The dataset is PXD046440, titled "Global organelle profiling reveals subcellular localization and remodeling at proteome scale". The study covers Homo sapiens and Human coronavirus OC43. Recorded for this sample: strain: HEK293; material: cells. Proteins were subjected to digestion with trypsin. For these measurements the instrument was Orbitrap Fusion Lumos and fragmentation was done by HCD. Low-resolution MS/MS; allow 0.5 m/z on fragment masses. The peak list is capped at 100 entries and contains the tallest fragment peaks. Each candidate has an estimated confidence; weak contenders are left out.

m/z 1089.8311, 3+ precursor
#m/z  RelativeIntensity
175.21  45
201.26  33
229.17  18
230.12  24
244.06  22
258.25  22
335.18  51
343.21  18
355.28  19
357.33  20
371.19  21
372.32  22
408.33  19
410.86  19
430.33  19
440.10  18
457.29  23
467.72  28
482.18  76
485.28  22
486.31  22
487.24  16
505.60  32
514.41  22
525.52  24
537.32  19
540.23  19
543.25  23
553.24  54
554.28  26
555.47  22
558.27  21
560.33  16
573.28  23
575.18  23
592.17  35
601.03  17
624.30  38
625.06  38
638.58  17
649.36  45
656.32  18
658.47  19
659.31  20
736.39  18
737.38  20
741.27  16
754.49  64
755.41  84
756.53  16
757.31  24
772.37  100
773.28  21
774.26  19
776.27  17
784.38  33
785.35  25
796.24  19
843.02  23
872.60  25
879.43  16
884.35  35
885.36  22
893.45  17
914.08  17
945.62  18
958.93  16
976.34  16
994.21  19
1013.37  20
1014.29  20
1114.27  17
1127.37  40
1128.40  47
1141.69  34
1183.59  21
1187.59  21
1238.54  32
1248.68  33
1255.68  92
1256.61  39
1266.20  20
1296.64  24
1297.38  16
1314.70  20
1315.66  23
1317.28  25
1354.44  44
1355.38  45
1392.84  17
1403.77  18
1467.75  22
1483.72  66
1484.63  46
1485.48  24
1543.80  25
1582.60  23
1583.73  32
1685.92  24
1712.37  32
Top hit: DPNGTSSLPTGSSLLQEVEVQN[Deamidated]EEMAAFC[Carbamidomethyl]R
Conf.: very weak, 35%
Other possibilities: DPNGTSSLPTGSSLLQEVEVQ[Deamidated]NEEMAAFC[Carbamidomethyl]R [very weak, 25%]; DPNGTSSLPTGSSLLQEVEVQNEEMAAFC[Carbamidomethyl]R at M+1 [very weak, 10%]; DPNGTSSLPTGSSLLQ[Deamidated]EVEVQNEEMAAFC[Carbamidomethyl]R [very weak, 10%]
Annotation, assuming the first:
y1	175.21
y2	335.18
y3	482.18
y4	553.24
y5	624.30
y6	755.41
y7	884.35
y8	1013.37
y9	1128.40
y12	1484.63
y13	1583.73
y22²⁺	1248.68
b5	485.28
b7	659.31
b8	772.37
b14	1314.70
b17²⁺	843.02
y6-H2O	737.38
y10-H2O	1238.54
b23-H2O²⁺ or b13-H2O	1183.59
y6 13C	756.53
b8 13C	773.28
y7 13C	885.36
y12 13C	1485.48